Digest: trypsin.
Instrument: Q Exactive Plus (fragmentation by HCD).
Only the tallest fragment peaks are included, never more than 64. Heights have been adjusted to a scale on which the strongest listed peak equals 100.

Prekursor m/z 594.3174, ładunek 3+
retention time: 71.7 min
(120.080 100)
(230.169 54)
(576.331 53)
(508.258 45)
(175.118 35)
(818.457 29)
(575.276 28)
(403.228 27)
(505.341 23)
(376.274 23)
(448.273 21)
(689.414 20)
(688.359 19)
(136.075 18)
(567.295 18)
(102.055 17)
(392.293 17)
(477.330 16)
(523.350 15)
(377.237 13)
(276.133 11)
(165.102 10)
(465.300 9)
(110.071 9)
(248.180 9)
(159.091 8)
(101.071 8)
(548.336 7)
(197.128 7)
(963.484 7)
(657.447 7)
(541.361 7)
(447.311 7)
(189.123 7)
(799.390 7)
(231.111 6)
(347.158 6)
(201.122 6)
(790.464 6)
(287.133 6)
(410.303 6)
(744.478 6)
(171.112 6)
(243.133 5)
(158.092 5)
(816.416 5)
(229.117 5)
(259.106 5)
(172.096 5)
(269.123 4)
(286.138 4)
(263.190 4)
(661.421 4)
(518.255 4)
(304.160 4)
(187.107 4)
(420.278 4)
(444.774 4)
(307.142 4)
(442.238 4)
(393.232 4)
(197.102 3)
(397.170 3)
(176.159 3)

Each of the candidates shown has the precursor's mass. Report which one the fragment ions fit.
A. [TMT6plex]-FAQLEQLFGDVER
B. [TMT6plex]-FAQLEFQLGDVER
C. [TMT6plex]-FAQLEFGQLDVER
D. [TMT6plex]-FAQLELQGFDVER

Answer B: [TMT6plex]-FAQLEFQLGDVER. Matches (b and y ions) = 11 for A, 13 for B, 11 for C and 10 for D.

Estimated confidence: 99%
Annotation: 101.071 imm(Q), 102.055 imm(E), 120.080 imm(F), 158.092 y1-NH3, 171.112 int LG, 175.118 y1, 201.122 int VE-CO, 229.117 int VE, 230.169 cleaved tag, 243.133 int LE, 276.133 int FQ, 286.138 int LGD, 287.133 y2-NH3, 304.160 y2, 377.237 b1, 403.228 y3, 420.278 a2, 448.273 b2, 518.255 y4, 548.336 a3, 575.276 y5, 576.331 b3, 661.421 a4, 688.359 y6, 689.414 b4, 790.464 a5, 799.390 y7-NH3, 816.416 y7, 818.457 b5, 963.484 y8